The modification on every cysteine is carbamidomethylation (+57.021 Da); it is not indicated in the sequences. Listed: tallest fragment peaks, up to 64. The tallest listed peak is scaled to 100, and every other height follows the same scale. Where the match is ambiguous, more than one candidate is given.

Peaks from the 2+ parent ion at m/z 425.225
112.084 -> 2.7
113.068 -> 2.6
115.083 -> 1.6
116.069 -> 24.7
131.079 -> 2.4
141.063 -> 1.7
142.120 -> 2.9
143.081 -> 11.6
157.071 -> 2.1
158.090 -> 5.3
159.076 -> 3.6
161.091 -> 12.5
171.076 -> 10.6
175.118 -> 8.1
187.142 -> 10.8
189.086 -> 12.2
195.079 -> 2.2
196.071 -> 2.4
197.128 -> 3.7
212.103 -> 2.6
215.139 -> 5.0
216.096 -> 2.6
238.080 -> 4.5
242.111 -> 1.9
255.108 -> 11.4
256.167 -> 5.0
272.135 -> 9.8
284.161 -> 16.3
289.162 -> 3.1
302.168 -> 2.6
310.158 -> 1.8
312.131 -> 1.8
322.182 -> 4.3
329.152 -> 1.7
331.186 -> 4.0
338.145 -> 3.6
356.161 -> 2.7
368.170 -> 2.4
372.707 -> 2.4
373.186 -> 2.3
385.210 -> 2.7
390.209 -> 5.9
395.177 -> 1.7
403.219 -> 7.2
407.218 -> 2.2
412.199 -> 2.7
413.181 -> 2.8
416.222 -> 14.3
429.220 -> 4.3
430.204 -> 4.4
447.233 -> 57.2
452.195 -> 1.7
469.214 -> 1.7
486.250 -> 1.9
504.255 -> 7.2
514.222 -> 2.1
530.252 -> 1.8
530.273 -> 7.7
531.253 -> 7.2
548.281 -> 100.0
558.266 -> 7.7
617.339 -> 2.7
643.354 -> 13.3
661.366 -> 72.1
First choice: STLTGTNR, 99%
Theoretical neutral mass: 848.4352 Da | Backbone bonds with an ion: 6 of 7 | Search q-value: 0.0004 | Measured neutral mass: 848.435 Da | Residues the ladder does not order: S1-T2
Labelled peaks:
158.090  y1-17
159.076  internal TG
161.091  a2
171.076  b2-18
175.118  y1
189.086  b2
197.128  internal TL-18
215.139  internal TL
216.096  internal TN
272.135  y2-17
284.161  b3-18
289.162  y2
302.168  b3
322.182  y6-18(2+)
331.186  y6(2+)
372.707  y7-18(2+)
373.186  y3-17
385.210  b4-18
390.209  y3
403.219  b4
416.222  precursor-18(2+)
429.220  y4-18
430.204  y4-17
447.233  y4
530.273  y5-18
531.253  y5-17
548.281  y5
643.354  y6-18
661.366  y6

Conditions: The sample under study is from Rattus rattus. Sample conditions: extract: purified megalin with co-purified proteins. For digestion, trypsin was used. The instrument used was TripleTOF 5600.